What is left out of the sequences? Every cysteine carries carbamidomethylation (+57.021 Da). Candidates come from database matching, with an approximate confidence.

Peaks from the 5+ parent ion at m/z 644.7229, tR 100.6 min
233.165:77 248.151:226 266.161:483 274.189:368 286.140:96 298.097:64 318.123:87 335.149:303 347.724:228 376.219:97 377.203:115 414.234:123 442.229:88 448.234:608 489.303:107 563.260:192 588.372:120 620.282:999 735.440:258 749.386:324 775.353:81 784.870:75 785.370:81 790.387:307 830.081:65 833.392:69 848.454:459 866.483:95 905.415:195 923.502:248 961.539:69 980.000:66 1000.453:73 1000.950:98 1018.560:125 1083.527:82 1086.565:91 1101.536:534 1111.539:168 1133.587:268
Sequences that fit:
1. HKPVLFFLTHGESSAGLCHPVDGIGDICR: 90%
Modifications: only the fixed ones; Calculated mass: 3218.5754 Da; Matched intensity: 56%; Cleavages seen: 11 of 28; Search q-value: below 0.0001; Neutral mass: 3218.578 Da; Residues the ladder does not order: H1-K2, P3-F6, F7-H10, G11-A15, G16-H19, P20-V21, G23-I24, C28-R29
Ion assignments:
233.165 77 ?
248.151 226 b2-H2O
266.161 483 b2
274.189 368 ?
286.140 96 internal DGI
298.097 64 internal CH
318.123 87 y2-NH3
335.149 303 y2
347.724 228 ?
376.219 97 ?
377.203 115 ?
414.234 123 ?
442.229 88 ?
448.234 608 y3
489.303 107 ?
563.260 192 y4
588.372 120 ?
620.282 999 y5
735.440 258 ?
749.386 324 ?
775.353 81 ?
784.870 75 y14++
785.370 81 y14++ M+1
790.387 307 y7
830.081 65 ?
833.392 69 y23+++
848.454 459 ?
866.483 95 ?
905.415 195 y8
923.502 248 ?
961.539 69 ?
980.000 66 ?
1000.453 73 y19++
1000.950 98 y19++ M+1
1018.560 125 ?
1083.527 82 y10-H2O
1086.565 91 ?
1101.536 534 y10
1111.539 168 ?
1133.587 268 ?

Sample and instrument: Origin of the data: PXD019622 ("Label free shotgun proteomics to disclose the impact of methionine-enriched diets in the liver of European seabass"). This sample is of Dicentrarchus labrax origin. Digest: trypsin. Tandem mass spectra were obtained on Q Exactive.